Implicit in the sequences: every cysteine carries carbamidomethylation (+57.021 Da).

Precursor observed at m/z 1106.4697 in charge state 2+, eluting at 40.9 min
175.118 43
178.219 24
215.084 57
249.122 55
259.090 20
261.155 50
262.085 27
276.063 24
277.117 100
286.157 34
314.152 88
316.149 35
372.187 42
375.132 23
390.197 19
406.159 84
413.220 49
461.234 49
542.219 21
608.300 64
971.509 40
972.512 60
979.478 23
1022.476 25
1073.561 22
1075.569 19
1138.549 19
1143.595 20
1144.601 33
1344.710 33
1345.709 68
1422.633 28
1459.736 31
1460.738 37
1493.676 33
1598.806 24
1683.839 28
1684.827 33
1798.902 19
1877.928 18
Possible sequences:
#1 FEEMFFNQCSGNIFAENK	very likely, 90%
Molecular formula: C98H138N24O31S2 | Precursor error: -6.9 ppm | Matched intensity: 32% | Bond coverage: 7 of 17 | Taxon: Flavobacterium johnsoniae | Precursor neutral mass: 2210.925 Da | Order not shown by the fragments: F1-E2, M4-C9, S10-I13, N17-K18
Peak annotations:
ion	m/z
b2+	277.117
b3+	406.159
y5+	608.300
a2+	249.122
y2+	261.155
y4+	461.234
y3-H2O+	372.187
y9+	979.478
y3+	390.197

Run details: Taxon: Flavobacterium johnsoniae UW101. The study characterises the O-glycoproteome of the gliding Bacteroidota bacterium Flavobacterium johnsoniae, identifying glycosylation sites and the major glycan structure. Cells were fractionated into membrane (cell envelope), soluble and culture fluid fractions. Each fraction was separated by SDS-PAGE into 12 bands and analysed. Sample details: strain: UW101; material: soluble fraction; extract: SDS-PAGE gel bands, trypsin digest. The digesting enzyme was trypsin. Instrument: Orbitrap Fusion Lumos.